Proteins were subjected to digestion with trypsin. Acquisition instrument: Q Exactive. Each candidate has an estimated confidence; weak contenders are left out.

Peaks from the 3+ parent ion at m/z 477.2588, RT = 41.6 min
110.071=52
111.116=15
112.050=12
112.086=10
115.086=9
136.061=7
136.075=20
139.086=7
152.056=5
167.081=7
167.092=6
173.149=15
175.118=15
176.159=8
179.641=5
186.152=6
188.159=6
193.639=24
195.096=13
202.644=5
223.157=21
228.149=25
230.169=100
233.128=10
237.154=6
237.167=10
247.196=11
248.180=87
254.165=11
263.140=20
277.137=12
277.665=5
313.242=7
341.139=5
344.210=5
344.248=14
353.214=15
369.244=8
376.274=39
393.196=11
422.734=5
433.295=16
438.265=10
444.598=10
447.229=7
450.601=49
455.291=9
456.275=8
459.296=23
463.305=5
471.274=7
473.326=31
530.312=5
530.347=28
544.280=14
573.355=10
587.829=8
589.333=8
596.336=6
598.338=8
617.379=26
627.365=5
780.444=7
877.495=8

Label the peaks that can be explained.
230.169  cleaved tag
376.274  y1
473.326  y2
530.347  y3
617.379  y4
228.149  b2-H3PO4^2+
193.639  b1^2+
136.075  imm. Y
277.137  b2^2+
444.598  p-H3PO4^3+
237.167  y2^2+
112.086  imm. R-NH3
455.291  b2-H3PO4
877.495  y6
780.444  y5

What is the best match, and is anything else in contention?
(tmt)-RS(ph)PYSGPK(tmt)
Chance of being right: 0.98

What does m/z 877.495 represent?
You are looking at y6 at m/z 877.495, which corresponds to the last 6 residues (PYSGPK), charge 1+.

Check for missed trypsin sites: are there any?
1, C-terminal to R1.